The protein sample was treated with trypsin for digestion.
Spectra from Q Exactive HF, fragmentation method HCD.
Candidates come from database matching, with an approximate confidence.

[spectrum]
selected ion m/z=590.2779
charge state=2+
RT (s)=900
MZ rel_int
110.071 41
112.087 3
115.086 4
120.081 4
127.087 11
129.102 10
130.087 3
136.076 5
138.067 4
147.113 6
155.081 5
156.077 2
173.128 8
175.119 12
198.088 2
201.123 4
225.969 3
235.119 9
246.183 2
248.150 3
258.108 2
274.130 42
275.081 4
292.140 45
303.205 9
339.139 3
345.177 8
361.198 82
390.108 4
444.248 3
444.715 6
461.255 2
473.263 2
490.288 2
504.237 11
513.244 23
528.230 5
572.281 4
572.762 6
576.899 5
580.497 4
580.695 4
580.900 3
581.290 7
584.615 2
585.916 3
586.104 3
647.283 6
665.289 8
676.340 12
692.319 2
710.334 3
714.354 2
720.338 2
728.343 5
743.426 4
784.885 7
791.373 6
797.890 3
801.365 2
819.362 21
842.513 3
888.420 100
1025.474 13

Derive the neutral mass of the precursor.
1178.541 Da. Working: subtract the proton mass 1.00728 from the m/z, then multiply by 2.

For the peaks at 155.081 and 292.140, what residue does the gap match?
Spacing 137.059 -> histidine (H), residue mass 137.059.

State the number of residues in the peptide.
Its length is 10 residues.

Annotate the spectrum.
110.071 = imm(H), 112.087 = imm(R-NH3), 127.087 = a2, 155.081 = b2, 173.128 = int(SI-CO), 175.119 = y1, 201.123 = int(SI), 235.119 = int(PH), 274.130 = b3-H2O, 292.140 = b3, 361.198 = y2, 444.715 = y7^2, 504.237 = y8-H2O^2, 513.244 = y8^2, 528.230 = int(PDSID), 572.281 = y4-NH3, 676.340 = y5, 791.373 = y6, 819.362 = b8, 888.420 = y7, 1025.474 = y8

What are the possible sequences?
GPHPDSIDWR
Certainty: 99%

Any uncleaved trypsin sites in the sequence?
No, none.